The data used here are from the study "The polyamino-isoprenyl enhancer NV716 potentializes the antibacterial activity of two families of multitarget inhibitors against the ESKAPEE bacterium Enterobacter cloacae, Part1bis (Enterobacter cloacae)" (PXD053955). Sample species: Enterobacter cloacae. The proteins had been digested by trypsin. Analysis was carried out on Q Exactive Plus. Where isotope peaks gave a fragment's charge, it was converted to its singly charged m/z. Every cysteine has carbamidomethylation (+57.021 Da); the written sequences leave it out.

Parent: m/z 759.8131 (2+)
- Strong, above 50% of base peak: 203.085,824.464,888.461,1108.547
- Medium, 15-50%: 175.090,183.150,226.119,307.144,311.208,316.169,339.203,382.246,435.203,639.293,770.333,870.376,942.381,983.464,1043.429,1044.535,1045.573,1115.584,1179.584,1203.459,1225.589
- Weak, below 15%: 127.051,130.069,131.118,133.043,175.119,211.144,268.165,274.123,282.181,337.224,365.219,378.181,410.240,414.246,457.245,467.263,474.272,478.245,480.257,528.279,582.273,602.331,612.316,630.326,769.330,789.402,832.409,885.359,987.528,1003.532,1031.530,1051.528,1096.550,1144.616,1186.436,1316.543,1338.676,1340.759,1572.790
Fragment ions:
ion	m/z
Imm-C(cam)	133.04
a2	175.09
b2	203.09
y2	307.14
b3	316.17
y3	378.18
y4	435.20
y5	582.27
y6	639.29
y7	770.33
y8	885.36
y9	942.38
y10	1043.43
y11-17	1186.44
y11	1203.46
y12	1316.54
Top hit: MALCTGDMGFGACK
Certainty: near certain
Molecular formula: C61H99N17O20S4
Precursor mass error: -1.2 ppm
Explained intensity: 34%
Cleavages seen: 11 of 13
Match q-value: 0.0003
Source protein: Serine--tRNA ligase (serS, A0A7H8UIK7)
Residues: 326-339
Organism: Enterobacter cloacae
Neutral mass: 1517.612 Da
Residues whose order the peaks leave open: M1-A2, C13-K14